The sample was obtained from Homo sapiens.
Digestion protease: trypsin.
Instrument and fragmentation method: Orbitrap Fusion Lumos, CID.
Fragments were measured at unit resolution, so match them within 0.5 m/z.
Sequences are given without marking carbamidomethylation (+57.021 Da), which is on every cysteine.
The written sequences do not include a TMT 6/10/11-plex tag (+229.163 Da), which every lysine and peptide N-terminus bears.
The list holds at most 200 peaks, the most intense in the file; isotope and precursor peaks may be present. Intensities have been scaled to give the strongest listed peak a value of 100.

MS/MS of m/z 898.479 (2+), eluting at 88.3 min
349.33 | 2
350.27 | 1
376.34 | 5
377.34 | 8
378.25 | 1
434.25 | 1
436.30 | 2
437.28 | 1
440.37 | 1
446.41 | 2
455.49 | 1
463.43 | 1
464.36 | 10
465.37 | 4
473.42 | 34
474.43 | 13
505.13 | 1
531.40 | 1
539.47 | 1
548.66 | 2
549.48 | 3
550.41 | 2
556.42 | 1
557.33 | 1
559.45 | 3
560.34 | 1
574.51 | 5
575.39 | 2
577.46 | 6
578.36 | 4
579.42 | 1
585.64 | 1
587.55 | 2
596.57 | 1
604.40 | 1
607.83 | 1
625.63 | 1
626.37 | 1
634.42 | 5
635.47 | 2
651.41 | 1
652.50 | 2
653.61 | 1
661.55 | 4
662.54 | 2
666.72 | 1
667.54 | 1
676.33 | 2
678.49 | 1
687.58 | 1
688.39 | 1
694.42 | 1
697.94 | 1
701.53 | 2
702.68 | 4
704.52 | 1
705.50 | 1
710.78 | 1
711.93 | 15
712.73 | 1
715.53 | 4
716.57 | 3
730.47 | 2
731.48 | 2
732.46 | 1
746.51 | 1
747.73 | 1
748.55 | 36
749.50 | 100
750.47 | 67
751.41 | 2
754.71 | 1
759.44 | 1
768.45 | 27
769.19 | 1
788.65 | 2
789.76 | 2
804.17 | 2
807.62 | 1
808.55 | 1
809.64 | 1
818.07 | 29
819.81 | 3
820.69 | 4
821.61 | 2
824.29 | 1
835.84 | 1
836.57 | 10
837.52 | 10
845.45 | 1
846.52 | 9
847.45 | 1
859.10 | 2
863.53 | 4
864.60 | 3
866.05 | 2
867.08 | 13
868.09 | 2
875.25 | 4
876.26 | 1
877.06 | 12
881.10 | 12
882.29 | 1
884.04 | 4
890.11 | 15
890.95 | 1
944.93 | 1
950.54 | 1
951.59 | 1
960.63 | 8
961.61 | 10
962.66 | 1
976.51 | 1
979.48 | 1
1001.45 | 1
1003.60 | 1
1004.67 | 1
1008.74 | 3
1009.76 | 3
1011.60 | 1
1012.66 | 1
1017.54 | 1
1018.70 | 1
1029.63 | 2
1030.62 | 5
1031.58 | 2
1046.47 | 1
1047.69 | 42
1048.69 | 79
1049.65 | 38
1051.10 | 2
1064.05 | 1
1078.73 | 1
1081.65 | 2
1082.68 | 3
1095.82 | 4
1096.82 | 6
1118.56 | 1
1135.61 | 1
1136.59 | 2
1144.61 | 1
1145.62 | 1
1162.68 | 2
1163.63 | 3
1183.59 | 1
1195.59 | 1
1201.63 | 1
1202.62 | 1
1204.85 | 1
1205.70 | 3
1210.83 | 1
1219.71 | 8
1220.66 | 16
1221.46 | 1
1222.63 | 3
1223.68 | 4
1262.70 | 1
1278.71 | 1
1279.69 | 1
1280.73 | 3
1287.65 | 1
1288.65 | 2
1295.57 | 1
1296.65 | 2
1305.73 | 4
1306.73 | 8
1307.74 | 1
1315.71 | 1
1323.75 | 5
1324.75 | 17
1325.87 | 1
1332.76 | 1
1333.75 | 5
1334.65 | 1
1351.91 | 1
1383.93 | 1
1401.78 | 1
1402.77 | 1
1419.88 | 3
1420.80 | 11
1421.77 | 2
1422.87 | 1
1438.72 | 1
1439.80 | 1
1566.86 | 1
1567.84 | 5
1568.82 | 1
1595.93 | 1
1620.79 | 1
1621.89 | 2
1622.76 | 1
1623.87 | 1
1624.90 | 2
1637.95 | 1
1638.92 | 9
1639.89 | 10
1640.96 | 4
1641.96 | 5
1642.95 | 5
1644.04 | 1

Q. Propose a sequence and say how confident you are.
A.
  FSIGDSPDSSTPK (99%)

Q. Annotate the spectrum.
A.
  376.34 y1
  377.34 b1
  378.25 b1 13C
  464.36 b2
  465.37 b2 13C
  473.42 y2
  474.43 y2 13C
  549.48 a3
  559.45 b3-18
  574.51 y3
  575.39 y3 13C
  577.46 b3
  634.42 b4
  635.47 b4 13C
  661.55 y4
  662.54 y4 13C
  748.55 y5
  749.50 b5
  836.57 b6
  846.52 y6-17
  847.45 y6-17 13C
  863.53 y6
  864.60 y6 13C
  960.63 y7
  1047.69 y8
  1048.69 b8
  1049.65 b8 13C
  1162.68 y9
  1219.71 y10
  1222.63 b10
  1305.73 b11-18
  1306.73 b11-17
  1307.74 b11-17 13C
  1323.75 b11
  1419.88 y12
  1420.80 b12
  1421.77 b12 13C

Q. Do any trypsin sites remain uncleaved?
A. Count: 0.

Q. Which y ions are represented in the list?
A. y1, y2, y3, y4, y5, y6, y7, y8, y9, y10 and y12.